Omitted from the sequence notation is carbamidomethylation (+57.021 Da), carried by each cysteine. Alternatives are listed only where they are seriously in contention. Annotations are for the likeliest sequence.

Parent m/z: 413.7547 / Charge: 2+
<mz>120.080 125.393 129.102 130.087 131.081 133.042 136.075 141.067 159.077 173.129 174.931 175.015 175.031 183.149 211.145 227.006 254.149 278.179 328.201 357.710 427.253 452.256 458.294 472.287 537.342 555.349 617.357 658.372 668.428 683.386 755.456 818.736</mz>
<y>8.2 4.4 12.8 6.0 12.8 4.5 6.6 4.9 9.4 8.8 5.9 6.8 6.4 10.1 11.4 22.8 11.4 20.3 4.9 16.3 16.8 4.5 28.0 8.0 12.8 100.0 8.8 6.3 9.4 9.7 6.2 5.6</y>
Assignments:
* 458.294 = y4
* 555.349 = y5
* 278.179 = y5^2
* 668.428 = y6
* 755.456 = y7
* 159.077 = b2
* 129.102 = y1-18
* 130.087 = y1-17
* 537.342 = y5-18
* 141.067 = b2-18
* 254.149 = b3-18
* 131.081 = a2
* 183.149 = internal-LP-28
* 211.145 = internal-LP
Peptide candidates:
#1 ASLPPLTK 99%
Theoretical neutral mass: 825.4960 Da; Share of listed intensity explained: 62%; Bond coverage: 4 of 7; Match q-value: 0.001; Taxon: Homo sapiens; Order not fixed by the main ion series: P5-K8

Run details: This sample is of Homo sapiens origin. Sample conditions: treatment: bait: KAT6A-P300 fusion. Protease used: trypsin. Mass spectrometer Orbitrap Exploris 480, fragmentation HCD.